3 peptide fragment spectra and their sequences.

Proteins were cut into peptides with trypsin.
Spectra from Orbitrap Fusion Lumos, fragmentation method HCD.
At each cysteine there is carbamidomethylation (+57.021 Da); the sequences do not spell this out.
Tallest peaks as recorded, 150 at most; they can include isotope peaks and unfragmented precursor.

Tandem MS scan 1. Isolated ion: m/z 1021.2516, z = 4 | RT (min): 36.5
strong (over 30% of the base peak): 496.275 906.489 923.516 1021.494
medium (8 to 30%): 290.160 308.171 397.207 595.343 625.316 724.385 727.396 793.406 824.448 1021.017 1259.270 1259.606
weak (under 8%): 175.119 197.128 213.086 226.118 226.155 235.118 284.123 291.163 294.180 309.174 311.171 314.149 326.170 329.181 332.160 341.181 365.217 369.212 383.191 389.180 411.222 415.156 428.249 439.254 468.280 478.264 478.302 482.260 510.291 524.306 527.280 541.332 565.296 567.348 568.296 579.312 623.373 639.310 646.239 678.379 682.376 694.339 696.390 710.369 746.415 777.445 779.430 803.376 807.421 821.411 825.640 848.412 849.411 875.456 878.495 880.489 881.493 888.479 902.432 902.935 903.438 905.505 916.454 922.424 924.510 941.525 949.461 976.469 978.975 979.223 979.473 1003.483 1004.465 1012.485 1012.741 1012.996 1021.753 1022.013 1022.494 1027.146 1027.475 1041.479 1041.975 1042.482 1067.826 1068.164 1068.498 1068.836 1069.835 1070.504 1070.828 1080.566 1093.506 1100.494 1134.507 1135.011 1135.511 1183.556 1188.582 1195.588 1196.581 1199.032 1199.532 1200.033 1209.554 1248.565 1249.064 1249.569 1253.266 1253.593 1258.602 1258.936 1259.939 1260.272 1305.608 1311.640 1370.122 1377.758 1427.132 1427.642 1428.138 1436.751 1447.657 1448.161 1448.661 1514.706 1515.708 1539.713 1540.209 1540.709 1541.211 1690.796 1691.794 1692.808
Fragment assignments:
| m/z | ion |
|---|---|
| 290.160 | b3-H2O |
| 291.163 | b3-H2O isotope |
| 294.180 | y2 |
| 308.171 | b3 |
| 309.174 | b3 isotope |
| 365.217 | y3 |
| 478.302 | y4 |
| 746.415 | b7 |
| 875.456 | b8 |
| 880.489 | y8 |
| 881.493 | y8 isotope |
| 902.432 | y16++ |
| 902.935 | y16++ isotope |
| 903.438 | y16++ 2nd isotope |
| 1041.479 | y18++ |
| 1041.975 | y18++ isotope |
| 1042.482 | y18++ 2nd isotope |
| 1067.826 | b28+++ |
| 1068.164 | b28+++ isotope |
| 1068.498 | b28+++ 2nd isotope |
| 1068.836 | b28+++ 3rd isotope |
| 1080.566 | y10 |
| 1134.507 | y20++ |
| 1135.011 | y20++ isotope |
| 1135.511 | y20++ 2nd isotope |
| 1195.588 | y11 |
| 1199.032 | y21++ |
| 1199.532 | y21++ isotope |
| 1200.033 | y21++ 2nd isotope |
| 1248.565 | y22++ |
| 1249.064 | y22++ isotope |
| 1249.569 | y22++ 2nd isotope |
| 1258.602 | y33+++ |
| 1258.936 | y33+++ isotope |
| 1259.270 | y33+++ 2nd isotope |
| 1259.606 | y33+++ 3rd isotope |
| 1427.132 | y25++ |
| 1427.642 | y25++ isotope |
| 1428.138 | y25++ 2nd isotope |
| 1539.713 | y27++ |
| 1540.209 | y27++ isotope |
| 1540.709 | y27++ 2nd isotope |
| 1541.211 | y27++ 3rd isotope |
Peptide call: GIHPDLIEKPKDELVEADYDERHADDAEPFSALAFK as its M+1 isotope
Confidence: 0.90
Other contenders: n/a

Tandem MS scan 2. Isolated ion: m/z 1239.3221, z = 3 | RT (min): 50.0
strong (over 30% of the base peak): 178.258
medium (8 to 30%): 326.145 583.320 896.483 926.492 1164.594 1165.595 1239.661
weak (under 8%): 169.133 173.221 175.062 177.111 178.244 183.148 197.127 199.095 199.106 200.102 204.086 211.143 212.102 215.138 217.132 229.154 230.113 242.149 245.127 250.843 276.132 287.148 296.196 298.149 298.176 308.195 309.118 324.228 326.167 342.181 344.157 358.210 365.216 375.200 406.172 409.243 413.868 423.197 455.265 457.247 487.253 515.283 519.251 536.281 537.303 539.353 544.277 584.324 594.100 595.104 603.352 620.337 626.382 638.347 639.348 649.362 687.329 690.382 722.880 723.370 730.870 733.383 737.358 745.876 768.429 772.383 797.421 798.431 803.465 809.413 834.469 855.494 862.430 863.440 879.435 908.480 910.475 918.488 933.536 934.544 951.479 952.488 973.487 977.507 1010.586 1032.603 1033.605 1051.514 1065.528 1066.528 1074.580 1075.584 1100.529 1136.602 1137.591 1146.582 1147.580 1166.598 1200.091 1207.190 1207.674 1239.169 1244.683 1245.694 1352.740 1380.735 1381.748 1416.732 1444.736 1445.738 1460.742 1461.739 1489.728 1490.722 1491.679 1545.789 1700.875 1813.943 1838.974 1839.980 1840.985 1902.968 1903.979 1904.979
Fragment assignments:
| m/z | ion |
|---|---|
| 197.127 | b2-H2O |
| 215.138 | b2 |
| 296.196 | b3-H2O |
| 539.353 | y5-CH4SO |
| 603.352 | y5 |
| 626.382 | y6-CH4SO |
| 690.382 | y6 |
| 803.465 | y7 |
| 918.488 | y8 |
| 951.479 | b9 |
| 952.488 | b9 isotope |
| 1010.586 | y10-CH4SO |
| 1065.528 | b10 |
| 1066.528 | b10 isotope |
| 1074.580 | y10 |
| 1075.584 | y10 isotope |
| 1136.602 | a11 |
| 1146.582 | b11-H2O |
| 1147.580 | b11-H2O isotope |
| 1164.594 | b11 |
| 1165.595 | b11 isotope |
| 1166.598 | b11 2nd isotope |
| 1244.683 | y12 |
| 1245.694 | y12 isotope |
| 1352.740 | y14-CH4SO |
| 1416.732 | y14 |
| 1461.739 | a14 |
| 1489.728 | b14 |
| 1490.722 | b14 isotope |
| 1838.974 | y18-CH4SO |
| 1839.980 | y18-CH4SO isotope |
| 1840.985 | y18-CH4SO 2nd isotope |
| 1902.968 | y18 |
| 1903.979 | y18 isotope |
| 1904.979 | y18 2nd isotope |
Peptide call: ITVNADHSLNVPNNPIIPFIEGDGIGVDISPVM[Oxidation]IK as its M+1 isotope
Confidence: 0.85
Other contenders: n/a

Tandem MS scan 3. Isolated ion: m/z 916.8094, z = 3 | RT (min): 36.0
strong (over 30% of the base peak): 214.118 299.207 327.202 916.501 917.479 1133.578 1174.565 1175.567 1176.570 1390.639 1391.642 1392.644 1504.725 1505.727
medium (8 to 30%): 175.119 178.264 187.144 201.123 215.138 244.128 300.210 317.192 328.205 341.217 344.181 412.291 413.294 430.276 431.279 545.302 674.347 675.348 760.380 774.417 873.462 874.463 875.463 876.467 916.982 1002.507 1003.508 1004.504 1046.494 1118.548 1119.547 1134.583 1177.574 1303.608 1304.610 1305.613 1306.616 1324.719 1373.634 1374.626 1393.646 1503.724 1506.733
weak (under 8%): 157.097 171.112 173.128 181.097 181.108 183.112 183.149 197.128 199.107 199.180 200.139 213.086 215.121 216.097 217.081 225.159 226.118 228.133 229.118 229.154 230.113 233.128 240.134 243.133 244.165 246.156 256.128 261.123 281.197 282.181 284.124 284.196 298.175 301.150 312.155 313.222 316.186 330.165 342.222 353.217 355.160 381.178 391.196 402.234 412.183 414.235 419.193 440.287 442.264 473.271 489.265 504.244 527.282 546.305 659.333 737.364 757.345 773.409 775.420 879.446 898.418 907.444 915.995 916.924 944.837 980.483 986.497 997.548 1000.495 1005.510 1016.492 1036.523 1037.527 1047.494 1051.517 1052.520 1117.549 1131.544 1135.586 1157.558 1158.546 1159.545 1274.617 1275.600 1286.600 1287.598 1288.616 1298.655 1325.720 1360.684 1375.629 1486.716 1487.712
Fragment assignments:
| m/z | ion |
|---|---|
| 183.112 | b2-NH3 |
| 200.139 | b2 |
| 228.133 | y5-H2O++ |
| 244.165 | y2 |
| 313.222 | b3 |
| 330.165 | y7++ |
| 402.234 | y4 |
| 442.264 | b4 |
| 473.271 | y5 |
| 659.333 | y7 |
| 760.380 | y8 |
| 873.462 | y9 |
| 874.463 | y9 isotope |
| 1036.523 | y10 |
| 1037.527 | y10 isotope |
| 1133.578 | y11 |
| 1134.583 | y11 isotope |
| 1135.586 | y11 2nd isotope |
| 1288.616 | b12 |
Peptide call: AKIELSSSQQTDVNLPYITADATGPK as its M+1 isotope
Confidence: 0.90
Other contenders: n/a